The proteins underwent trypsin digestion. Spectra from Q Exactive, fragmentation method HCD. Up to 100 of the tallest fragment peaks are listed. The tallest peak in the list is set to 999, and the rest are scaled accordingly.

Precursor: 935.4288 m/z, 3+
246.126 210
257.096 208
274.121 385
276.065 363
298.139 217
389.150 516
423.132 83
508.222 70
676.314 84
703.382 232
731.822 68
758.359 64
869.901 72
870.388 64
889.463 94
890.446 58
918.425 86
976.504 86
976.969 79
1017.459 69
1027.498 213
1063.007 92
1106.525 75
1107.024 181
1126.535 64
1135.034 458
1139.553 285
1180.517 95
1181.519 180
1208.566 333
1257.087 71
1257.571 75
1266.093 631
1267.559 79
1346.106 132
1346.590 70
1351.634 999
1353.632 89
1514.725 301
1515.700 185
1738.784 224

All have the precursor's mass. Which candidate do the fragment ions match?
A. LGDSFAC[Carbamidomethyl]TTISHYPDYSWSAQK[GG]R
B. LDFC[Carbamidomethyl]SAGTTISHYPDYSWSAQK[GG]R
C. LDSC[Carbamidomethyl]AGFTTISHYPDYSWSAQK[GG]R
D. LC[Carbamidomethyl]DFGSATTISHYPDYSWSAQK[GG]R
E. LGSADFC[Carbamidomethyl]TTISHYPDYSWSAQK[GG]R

LC[Carbamidomethyl]DFGSATTISHYPDYSWSAQK[GG]R, candidate D. Matching the b and y ions to the spectrum gives 12 for A, 13 for B, 12 for C, 19 for D and 12 for E.

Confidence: near certain, 99%
Ions assigned:
246.126: a2
274.121: b2
276.065: internal C[Carbamidomethyl]D
389.150: b3
423.132: internal C[Carbamidomethyl]DF
676.314: y10(2+)
703.382: y5
869.901: y13(2+)
889.463: y6
976.504: y7
976.969: y15(2+)
1027.498: y16(2+)
1063.007: y17(2+)
1106.525: y18(2+)
1107.024: y18(2+) isotope
1126.535: y19-NH3(2+)
1135.034: y19(2+)
1139.553: y8
1208.566: y20(2+)
1257.087: y21-H2O(2+)
1257.571: y21-NH3(2+)
1266.093: y21(2+)
1346.106: y22(2+)
1351.634: y10
1514.725: y11
1738.784: y13